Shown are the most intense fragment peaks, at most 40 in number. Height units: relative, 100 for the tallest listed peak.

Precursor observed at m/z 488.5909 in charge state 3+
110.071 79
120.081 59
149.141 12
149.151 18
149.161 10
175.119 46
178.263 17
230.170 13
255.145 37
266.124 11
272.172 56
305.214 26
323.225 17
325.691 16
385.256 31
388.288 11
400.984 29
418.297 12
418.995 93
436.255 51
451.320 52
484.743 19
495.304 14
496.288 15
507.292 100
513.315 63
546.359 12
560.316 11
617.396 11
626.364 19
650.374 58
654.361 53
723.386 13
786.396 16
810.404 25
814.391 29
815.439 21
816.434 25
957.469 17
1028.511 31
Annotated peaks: 110.071 [Imm-H], 120.081 [Imm-F], 175.119 [y(1)], 255.145 [y(2)-NH3], 266.124 [internal-HQ], 272.172 [y(2)], 305.214 [tag ion], 325.691 [y(5)(2+)], 385.256 [y(3)], 436.255 [b(1)], 495.304 [y(4)-H2O], 496.288 [y(4)-NH3], 507.292 [b(2)], 513.315 [y(4)], 626.364 [a(3)], 650.374 [y(5)], 654.361 [b(3)], 786.396 [a(4)], 810.404 [y(6)], 814.391 [b(4)], 957.469 [y(7)], 1028.511 [y(8)]
Proposed peptide: (tmtpro)-MAFC(cam)HQIPR
Confidence in the match: 0.99
Not ruled out: none
Elemental formula: C58[13C]7H103N17[15N]2O15S2 | Calculated mass: 1462.7498 Da | Precursor mass error: +0.7 ppm | Share of listed intensity explained: 68% | Bond coverage: 8 of 8 | Observed mass: 1462.751 Da

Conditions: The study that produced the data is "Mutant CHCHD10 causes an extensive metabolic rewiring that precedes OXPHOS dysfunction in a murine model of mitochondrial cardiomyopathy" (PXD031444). Organism: Mus musculus. The sample: material: heart. The proteins underwent trypsin digestion. For these measurements the instrument was Orbitrap Fusion Lumos and fragmentation was done by HCD.